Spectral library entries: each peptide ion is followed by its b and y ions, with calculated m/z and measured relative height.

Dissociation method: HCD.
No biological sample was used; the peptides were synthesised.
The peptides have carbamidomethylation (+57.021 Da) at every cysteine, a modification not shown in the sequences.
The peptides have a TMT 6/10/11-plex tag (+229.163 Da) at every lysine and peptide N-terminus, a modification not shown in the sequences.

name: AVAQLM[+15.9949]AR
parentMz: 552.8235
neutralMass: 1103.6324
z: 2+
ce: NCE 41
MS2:
599.371: 100 "b4"; 175.119: 57 "y1"
471.313: 46 "b3"; 301.207: 38 "b1"
712.456: 38 "b5"; 400.276: 35 "b2"
246.156: 21 "y2"; 705.371: 3 "y6"

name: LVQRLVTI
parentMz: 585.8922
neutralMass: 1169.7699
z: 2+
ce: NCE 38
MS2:
343.254: 100 "b1"; 363.745: 88 "b4(2+)"
442.323: 81 "b2"; 233.150: 75 "y2"
469.821: 75 "b6(2+)"; 828.530: 75 "y7"
520.345: 56 "b7(2+)"; 420.287: 38 "b5(2+)"
570.381: 38 "b3"; 132.102: 19 "y1"
729.462: 19 "y6"; 601.403: 12 "y5"
938.635: 6 "b6"

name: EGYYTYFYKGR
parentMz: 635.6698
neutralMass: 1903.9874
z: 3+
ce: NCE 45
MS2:
579.298: 100 "b3"; 416.234: 57 "b2"
175.119: 56 "y1"; 742.361: 49 "b4"
359.213: 36 "b1"; 843.409: 34 "b5"
1006.472: 18 "b6"; 232.140: 16 "y2"
1062.593: 14 "y6"; 899.530: 13 "y5"
1163.641: 13 "y7"; 752.462: 10 "y4"
1153.540: 9 "b7"; 1326.704: 5 "y8"
589.398: 4 "y3"; 376.734: 3 "y4(2+)"
663.856: 3 "y8(2+)"; 837.434: 3 "b9(2+)"

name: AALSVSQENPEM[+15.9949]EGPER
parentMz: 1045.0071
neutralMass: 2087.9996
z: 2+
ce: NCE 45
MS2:
372.244: 100 "b2"; 301.207: 92 "b1"
458.236: 64 "y4"; 572.361: 56 "b4"
485.328: 52 "b3"; 175.119: 42 "y1"
671.429: 16 "b5"; 587.278: 11 "y5"
758.461: 11 "b6"; 401.214: 10 "y3"
886.520: 5 "b7"; 1015.562: 5 "b8"
1129.605: 4 "b9"; 304.162: 1 "y2"

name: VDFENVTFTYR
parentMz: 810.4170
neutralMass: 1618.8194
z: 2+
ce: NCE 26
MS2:
444.266: 100 "b2"; 1176.568: 84 "y9"
1291.595: 58 "y10"; 175.119: 44 "y1"
329.239: 40 "b1"; 933.488: 30 "b6"
900.457: 29 "y7"; 720.377: 28 "b4"
1034.536: 26 "b7"; 834.419: 23 "b5"
1282.652: 17 "b9"; 1181.604: 15 "b8"
687.346: 13 "y5"; 1029.500: 12 "y8"
1445.715: 12 "b10"; 591.334: 11 "b3"
338.182: 9 "y2"; 439.230: 7 "y3"
586.298: 7 "y4"

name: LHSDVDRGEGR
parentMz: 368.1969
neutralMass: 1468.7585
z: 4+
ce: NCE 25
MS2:
495.734: 100 "y9(2+)"; 394.704: 53 "y7(2+)"
452.218: 48 "y8(2+)"; 343.254: 45 "b1"
240.660: 43 "b2(2+)"; 287.656: 26 "y5(2+)"
341.690: 16 "b4(2+)"; 232.140: 13 "y2"
345.170: 13 "y6(2+)"; 480.313: 11 "b2"
175.119: 8 "y1"; 376.511: 7 "y10(3+)"
418.204: 7 "y4"; 284.176: 6 "b3(2+)"
432.556: 5 "b10(3+)"; 448.737: 3 "b6(2+)"
361.183: 2 "y3"; 391.224: 2 "b5(2+)"
564.263: 2 "y10(2+)"; 682.372: 2 "b4"

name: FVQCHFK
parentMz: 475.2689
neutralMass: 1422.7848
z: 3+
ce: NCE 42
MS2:
523.344: 100 "y2"; 377.239: 86 "b1"
476.307: 85 "b2"; 376.276: 77 "y1"
604.366: 64 "b3"; 764.396: 16 "b4"
660.403: 14 "y3"; 330.705: 12 "y3(2+)"
820.434: 4 "y4"; 410.720: 2 "y4(2+)"
451.231: 2 "b5(2+)"; 901.455: 1 "b5"

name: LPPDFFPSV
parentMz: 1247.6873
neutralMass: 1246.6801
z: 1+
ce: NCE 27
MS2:
905.440: 100 "y8"; 946.524: 30 "b6"
652.387: 24 "b4"; 343.254: 16 "b1"
799.455: 15 "b5"; 440.307: 5 "b2"
1130.608: 3 "b8"; 302.171: 2 "y3"
449.239: 2 "y4"; 808.388: 1 "y7"
1043.576: 1 "b7"

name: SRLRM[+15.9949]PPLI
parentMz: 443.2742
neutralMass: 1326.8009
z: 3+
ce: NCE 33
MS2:
439.292: 100 "y4"; 132.102: 86 "y1"
371.748: 44 "b4(2+)"; 445.266: 33 "b5(2+)"
342.239: 22 "y3"; 598.860: 22 "b8(2+)"
237.155: 14 "b2(2+)"; 586.327: 14 "y5"
245.186: 8 "y2"; 317.202: 6 "b1"
542.318: 6 "b7(2+)"

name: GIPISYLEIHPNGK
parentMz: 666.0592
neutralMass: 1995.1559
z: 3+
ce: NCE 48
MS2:
400.276: 100 "b2"; 644.393: 71 "y4"
287.192: 53 "b1"; 697.445: 51 "b5"
547.340: 34 "y3"; 433.297: 31 "y2"
860.508: 31 "b6"; 610.413: 26 "b4"
376.276: 13 "y1"; 973.592: 11 "b7"
1102.635: 11 "b8"; 497.328: 8 "b3"
391.230: 2 "y5(2+)"; 512.293: 2 "y7(2+)"

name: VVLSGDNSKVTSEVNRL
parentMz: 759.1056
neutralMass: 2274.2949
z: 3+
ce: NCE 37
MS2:
329.239: 100 "b1"; 738.423: 74 "y11(2+)"
428.307: 66 "b2"; 800.472: 53 "b6"
679.906: 48 "b9(2+)"; 974.039: 39 "y16(2+)"
541.391: 36 "b3"; 729.440: 31 "b10(2+)"
917.505: 31 "y8"; 888.001: 30 "b13(2+)"
924.505: 30 "y15(2+)"; 867.963: 29 "y14(2+)"
637.885: 27 "y9(2+)"; 818.437: 26 "y7"
501.314: 25 "y4"; 994.557: 19 "b15(2+)"
717.389: 17 "y6"; 628.423: 15 "b4"
824.447: 13 "y13(2+)"; 1361.795: 13 "y10"
681.401: 11 "y10(2+)"; 779.964: 11 "b11(2+)"
823.480: 11 "b12(2+)"; 937.535: 8 "b14(2+)"
288.203: 6 "y2"; 402.246: 6 "y3"
914.514: 6 "b7"; 630.357: 4 "y5"
1475.838: 4 "y11"; 132.102: 3 "y1"

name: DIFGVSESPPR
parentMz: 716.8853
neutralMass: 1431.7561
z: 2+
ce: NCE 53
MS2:
345.197: 100 "b1"; 662.371: 29 "b4"
458.281: 27 "b2"; 175.119: 23 "y1"
605.350: 14 "b3"; 369.224: 12 "y3"
456.257: 11 "y4"; 272.172: 9 "y2"
761.440: 5 "b5"; 848.472: 2 "b6"
1088.573: 1 "y10"

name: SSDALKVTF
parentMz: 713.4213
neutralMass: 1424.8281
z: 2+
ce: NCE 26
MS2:
580.358: 100 "b7(2+)"; 630.882: 97 "b8(2+)"
907.581: 77 "y6"; 519.261: 74 "b3"
530.824: 50 "b6(2+)"; 723.460: 17 "y4"
703.382: 16 "b5"; 1109.640: 14 "y8"
317.202: 10 "b1"; 590.298: 10 "b4"
836.544: 10 "y5"; 1022.608: 6 "y7"
404.234: 5 "b2"